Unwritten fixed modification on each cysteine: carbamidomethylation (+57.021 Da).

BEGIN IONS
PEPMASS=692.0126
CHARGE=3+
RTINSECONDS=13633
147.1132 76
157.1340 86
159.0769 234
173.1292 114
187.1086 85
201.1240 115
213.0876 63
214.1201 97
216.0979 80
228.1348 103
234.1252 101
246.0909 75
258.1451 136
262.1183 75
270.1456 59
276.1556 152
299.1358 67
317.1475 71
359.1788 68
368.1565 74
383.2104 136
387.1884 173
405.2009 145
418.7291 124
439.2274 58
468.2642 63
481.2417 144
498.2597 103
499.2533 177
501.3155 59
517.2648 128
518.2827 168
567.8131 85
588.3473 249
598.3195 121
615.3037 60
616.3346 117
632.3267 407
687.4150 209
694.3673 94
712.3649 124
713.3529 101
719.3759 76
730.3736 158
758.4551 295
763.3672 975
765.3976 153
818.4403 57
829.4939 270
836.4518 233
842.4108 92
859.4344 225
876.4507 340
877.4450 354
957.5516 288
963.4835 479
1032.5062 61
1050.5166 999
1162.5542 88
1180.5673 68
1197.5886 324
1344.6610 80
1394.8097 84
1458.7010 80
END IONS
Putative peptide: SAGTSLVNFFSSLMNLEEK (prob. 0.99)
Modifications: none; Elemental formula: C91H144N22O31S; Calculated monoisotopic mass: 2073.0089 Da; Error: +3.4 ppm; From protein: Apolipoprotein A-II (Apoa2, P09813); Neutral mass: 2073.016 Da; Order taken from the database: S1-A2, S5-L6
Assignments: 147.1132 is y_1, 159.0769 is b_2, 173.1292 is internal-SL-CO, 201.1240 is internal-SL, 214.1201 is internal-VN, 216.0979 is b_3, 228.1348 is internal-NL, 234.1252 is internal-NF-CO, 246.0909 is internal-MN, 258.1451 is y_2-H2O, 262.1183 is internal-NF, 276.1556 is y_2, 299.1358 is b_4-H2O, 317.1475 is b_4, 359.1788 is internal-LMN, 387.1884 is y_3-H2O, 405.2009 is y_3, 499.2533 is b_6-H2O, 517.2648 is b_6, 518.2827 is y_4, 598.3195 is b_7-H2O, 615.3037 is y_5-NH3, 616.3346 is b_7, 632.3267 is y_5, 712.3649 is b_8-H2O, 713.3529 is b_8-NH3, 730.3736 is b_8, 763.3672 is y_6, 859.4344 is b_9-H2O, 876.4507 is y_7, 877.4450 is b_9, 963.4835 is y_8, 1032.5062 is y_9-H2O, 1050.5166 is y_9, 1180.5673 is b_12-H2O, 1197.5886 is y_10, 1344.6610 is y_11, 1458.7010 is y_12

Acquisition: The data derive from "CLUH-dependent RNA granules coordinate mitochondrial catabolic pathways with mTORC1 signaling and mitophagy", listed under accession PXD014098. The sample was taken from Mus musculus. The digesting enzyme was trypsin. Fragmentation by HCD; spectra measured on Q Exactive.